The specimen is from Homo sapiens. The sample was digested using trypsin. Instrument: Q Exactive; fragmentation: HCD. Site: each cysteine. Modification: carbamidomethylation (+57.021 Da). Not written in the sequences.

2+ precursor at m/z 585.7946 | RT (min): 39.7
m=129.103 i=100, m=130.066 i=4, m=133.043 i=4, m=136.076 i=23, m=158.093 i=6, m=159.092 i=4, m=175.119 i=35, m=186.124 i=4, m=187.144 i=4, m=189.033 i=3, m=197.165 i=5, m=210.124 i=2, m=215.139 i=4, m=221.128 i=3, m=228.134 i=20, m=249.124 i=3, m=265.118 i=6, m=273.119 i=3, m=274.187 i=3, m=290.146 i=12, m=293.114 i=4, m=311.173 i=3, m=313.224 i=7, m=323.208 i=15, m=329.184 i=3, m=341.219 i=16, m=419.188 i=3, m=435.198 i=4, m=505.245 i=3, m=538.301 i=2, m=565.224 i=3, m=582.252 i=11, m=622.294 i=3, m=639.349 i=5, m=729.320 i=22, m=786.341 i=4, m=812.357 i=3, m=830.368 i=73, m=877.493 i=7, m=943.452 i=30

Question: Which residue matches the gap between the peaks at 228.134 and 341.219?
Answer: They sit 113.085 apart, and that matches leucine or isoleucine (L/I) (residue mass 113.084).

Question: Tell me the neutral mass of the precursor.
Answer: Evaluating 2 × (m/z − 1.00728) gives 1169.575 Da.

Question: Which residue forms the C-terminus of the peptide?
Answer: Residue: arginine (R).

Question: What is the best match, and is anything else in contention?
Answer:
1. [Acetyl]-GKITFYEDR (almost certain, 99%)

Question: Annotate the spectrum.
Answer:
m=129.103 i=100 [?], m=130.066 i=4 [?], m=133.043 i=4 [?], m=136.076 i=23 [imm(Y)], m=158.093 i=6 [y1-NH3], m=159.092 i=4 [?], m=175.119 i=35 [y1], m=186.124 i=4 [?], m=187.144 i=4 [IT-CO internal], m=189.033 i=3 [?], m=197.165 i=5 [?], m=210.124 i=2 [b2-H2O], m=215.139 i=4 [IT internal], m=221.128 i=3 [TF-CO internal], m=228.134 i=20 [b2], m=249.124 i=3 [TF internal], m=265.118 i=6 [YE-CO internal], m=273.119 i=3 [y2-NH3], m=274.187 i=3 [?], m=290.146 i=12 [y2], m=293.114 i=4 [YE internal], m=311.173 i=3 [?], m=313.224 i=7 [a3], m=323.208 i=15 [b3-H2O], m=329.184 i=3 [?], m=341.219 i=16 [b3], m=419.188 i=3 [y3], m=435.198 i=4 [?], m=505.245 i=3 [?], m=538.301 i=2 [?], m=565.224 i=3 [y4-NH3], m=582.252 i=11 [y4], m=622.294 i=3 [?], m=639.349 i=5 [?], m=729.320 i=22 [y5], m=786.341 i=4 [?], m=812.357 i=3 [y6-H2O], m=830.368 i=73 [y6], m=877.493 i=7 [?], m=943.452 i=30 [y7]

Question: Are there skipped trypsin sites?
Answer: The missed-cleavage count is 1, with no cut after K2.